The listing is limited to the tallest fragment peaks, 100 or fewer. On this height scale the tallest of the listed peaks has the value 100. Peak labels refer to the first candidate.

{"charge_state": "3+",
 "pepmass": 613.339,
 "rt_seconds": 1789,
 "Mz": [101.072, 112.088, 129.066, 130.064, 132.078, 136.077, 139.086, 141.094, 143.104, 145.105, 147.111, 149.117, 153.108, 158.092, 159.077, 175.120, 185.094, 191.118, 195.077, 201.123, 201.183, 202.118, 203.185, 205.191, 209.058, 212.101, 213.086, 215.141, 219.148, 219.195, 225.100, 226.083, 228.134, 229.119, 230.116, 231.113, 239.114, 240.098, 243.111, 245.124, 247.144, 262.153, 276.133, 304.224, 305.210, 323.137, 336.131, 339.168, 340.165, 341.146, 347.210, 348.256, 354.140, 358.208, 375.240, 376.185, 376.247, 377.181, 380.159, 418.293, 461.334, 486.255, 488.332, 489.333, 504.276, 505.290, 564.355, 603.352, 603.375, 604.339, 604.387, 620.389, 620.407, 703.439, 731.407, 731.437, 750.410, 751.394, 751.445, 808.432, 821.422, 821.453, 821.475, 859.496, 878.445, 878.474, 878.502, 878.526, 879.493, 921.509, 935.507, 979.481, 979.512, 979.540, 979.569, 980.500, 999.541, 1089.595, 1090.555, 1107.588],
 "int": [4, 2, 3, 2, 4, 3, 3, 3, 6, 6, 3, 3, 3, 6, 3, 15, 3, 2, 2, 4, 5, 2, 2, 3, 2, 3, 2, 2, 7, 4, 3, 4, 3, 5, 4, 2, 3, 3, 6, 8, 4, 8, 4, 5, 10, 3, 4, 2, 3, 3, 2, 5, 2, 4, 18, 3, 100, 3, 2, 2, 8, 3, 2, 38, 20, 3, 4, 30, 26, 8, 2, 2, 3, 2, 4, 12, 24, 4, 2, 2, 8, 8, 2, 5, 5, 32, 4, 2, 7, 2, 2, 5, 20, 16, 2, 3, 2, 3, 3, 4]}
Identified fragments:
- 175.12: y(1)+
- 262.15: y(2)+
- 375.24: y(3)+
- 504.28: y(4)+
- 603.35: y(5)+
- 750.41: y(6)+
- 821.45: y(7)+
- 878.47: y(8)+
- 979.51: y(9)+
- 1107.59: y(10)+
- 376.25: b(1)+
- 489.33: b(2)+
- 603.38: b(3)+
- 731.44: b(4)+
- 859.50: b(5)+
- 158.09: y(1)-NH3+
- 245.12: y(2)-NH3+
- 358.21: y(3)-NH3+
- 1090.56: y(10)-NH3+
- 999.54: b(7)-H2O+
- 348.26: a(1)+
- 461.33: a(2)+
- 703.44: a(4)+
- 129.07: int(GA)
- 159.08: int(TG)
- 201.12: int(IS)
- 202.12: int(QT-CO)
- 212.10: int(QT-H2O)
- 219.15: int(FV-CO)
- 228.13: int(IN)
- 229.12: int(VE)
- 230.12: int(QT)
- 243.11: int(NQ)
- 247.14: int(FV)
- 276.13: int(GAF)
- 376.19: int(FVE)
- 377.18: int(TGAF)
- 101.07: Imm-Q
- 112.09: Imm-R-NH3
- 305.21: tag ion
Sequence: [+304.2054]-AINQQTGAFVEISR
Posterior probability: 0.99
PTMs: an iTRAQ 8-plex tag on the N-terminus; Molecular formula: C73[13C]7H132N23[15N]O25; Share of listed intensity explained: 70%; From protein: K Homology domain-containing protein (KHSRP, A0ABI8ASL3); Protein positions: 452-465; Organism: Felis catus; Neutral mass: 1836.995 Da; Order not fixed by the main ion series: none

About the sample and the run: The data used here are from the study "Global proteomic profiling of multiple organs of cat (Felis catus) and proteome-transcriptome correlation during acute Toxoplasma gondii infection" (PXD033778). The sample is from Felis catus. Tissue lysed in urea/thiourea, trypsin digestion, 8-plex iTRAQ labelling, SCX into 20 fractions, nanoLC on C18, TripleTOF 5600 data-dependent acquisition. Experimental condition: time: 7 days post-infection. Peptides were generated by digestion with trypsin. Tandem mass spectra were obtained on TripleTOF 5600.